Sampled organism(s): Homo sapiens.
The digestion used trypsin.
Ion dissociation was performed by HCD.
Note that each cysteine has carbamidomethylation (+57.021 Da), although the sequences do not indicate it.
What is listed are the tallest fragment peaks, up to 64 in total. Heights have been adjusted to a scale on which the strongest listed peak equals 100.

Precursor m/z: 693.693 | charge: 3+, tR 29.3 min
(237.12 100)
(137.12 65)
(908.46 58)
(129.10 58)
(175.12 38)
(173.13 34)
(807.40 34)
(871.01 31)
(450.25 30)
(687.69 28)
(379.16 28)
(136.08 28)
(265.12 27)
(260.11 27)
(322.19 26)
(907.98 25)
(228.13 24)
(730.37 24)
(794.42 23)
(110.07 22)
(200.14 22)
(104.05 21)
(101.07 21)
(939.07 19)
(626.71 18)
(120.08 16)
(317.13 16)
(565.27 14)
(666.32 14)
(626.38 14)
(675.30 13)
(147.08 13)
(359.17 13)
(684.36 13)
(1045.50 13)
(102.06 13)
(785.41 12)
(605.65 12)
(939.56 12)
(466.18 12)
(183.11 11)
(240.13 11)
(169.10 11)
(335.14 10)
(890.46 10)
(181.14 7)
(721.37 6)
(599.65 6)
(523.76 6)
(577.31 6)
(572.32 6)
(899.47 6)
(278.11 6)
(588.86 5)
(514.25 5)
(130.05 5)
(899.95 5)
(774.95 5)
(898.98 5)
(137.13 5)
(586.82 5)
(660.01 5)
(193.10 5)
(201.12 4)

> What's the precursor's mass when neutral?
2078.057 Da, obtained as 3 × (m/z − 1.00728).

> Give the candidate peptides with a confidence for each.
TYNLKKGQTHTLEDFQR - confident

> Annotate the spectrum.
237.12 a(2)
908.46 y(7)
175.12 y(1)
807.40 y(6)
450.25 y(3)
687.69 parent-H2O^3+
379.16 b(3)
136.08 immonium Y
265.12 b(2)
907.98 y(15)^2+
228.13 NL internal
730.37 y(12)^2+
794.42 y(13)^2+
110.07 immonium H
200.14 NL-CO internal
101.07 immonium Q
120.08 immonium F
565.27 y(4)
666.32 y(11)^2+
1045.50 y(8)
102.06 immonium E
785.41 y(13)-H2O^2+
605.65 y(15)^3+
721.37 y(12)-H2O^2+
577.31 b(10)-H2O^2+
899.47 y(15)-NH3^2+
278.11 YN internal
514.25 y(8)-H2O^2+
898.98 y(15)-H2O^2+
660.01 y(16)^3+